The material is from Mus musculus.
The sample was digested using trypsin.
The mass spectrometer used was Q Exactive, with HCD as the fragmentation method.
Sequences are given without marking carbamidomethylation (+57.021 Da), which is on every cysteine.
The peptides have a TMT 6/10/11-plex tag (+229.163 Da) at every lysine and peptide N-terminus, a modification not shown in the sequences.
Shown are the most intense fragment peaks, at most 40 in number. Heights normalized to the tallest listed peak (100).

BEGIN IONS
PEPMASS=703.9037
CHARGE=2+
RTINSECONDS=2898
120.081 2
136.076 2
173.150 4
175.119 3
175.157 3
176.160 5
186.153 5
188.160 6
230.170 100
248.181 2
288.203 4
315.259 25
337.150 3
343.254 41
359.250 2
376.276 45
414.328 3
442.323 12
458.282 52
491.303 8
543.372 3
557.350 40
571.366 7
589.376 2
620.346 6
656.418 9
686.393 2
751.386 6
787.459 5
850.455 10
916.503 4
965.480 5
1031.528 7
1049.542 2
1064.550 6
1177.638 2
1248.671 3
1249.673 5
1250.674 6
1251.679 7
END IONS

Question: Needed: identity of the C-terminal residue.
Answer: Lysine [K].

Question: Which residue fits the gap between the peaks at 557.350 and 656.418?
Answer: A gap of 99.068 fits valine (V), residue mass 99.068.

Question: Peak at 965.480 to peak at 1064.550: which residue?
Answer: The two peaks differ by 99.070; this matches valine (V), residue mass 99.068.

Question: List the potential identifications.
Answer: LVDVMEDK
Confidence: firm

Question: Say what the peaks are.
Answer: cleaved tag (230.170), a1 (315.259), b1 (343.254), y1-NH3 (359.250), y1 (376.276), a2 (414.328), b2 (442.323), y2 (491.303), b3 (557.350), y3 (620.346), b4 (656.418), y4 (751.386), b5 (787.459), y5 (850.455), b6 (916.503), y6 (965.480), b7 (1031.528), y7 (1064.550)